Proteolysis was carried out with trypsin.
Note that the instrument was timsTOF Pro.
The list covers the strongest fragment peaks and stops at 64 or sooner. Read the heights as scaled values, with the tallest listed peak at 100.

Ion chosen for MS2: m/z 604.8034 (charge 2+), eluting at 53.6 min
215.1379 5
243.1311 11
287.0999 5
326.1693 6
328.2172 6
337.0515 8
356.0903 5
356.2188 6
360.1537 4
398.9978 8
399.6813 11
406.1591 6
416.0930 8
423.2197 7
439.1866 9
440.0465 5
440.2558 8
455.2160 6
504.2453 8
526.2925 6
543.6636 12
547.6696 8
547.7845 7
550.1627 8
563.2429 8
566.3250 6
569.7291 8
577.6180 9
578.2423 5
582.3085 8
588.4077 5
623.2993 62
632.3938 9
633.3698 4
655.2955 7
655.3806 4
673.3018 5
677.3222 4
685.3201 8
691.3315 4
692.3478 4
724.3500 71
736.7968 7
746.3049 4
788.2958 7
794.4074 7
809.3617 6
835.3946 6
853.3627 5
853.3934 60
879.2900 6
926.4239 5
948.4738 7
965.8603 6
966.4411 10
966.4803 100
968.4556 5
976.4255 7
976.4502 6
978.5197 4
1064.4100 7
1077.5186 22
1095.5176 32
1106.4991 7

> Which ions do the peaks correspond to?
a2 215.1379; b2 243.1311; a3 328.2172; b3 356.2188; int. EFE 406.1591; y3 423.2197; y5 623.2993; y6 724.3500; y7-H2O 835.3946; y7 853.3934; y8-H2O 948.4738; y8 966.4803; y9-H2O 1077.5186; y9 1095.5176

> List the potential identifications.
LELETAEFEK
How sure: very strong

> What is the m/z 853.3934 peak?
At m/z 853.3934 the ion is y7, which denotes the last 7 residues (ETAEFEK), charge 1+.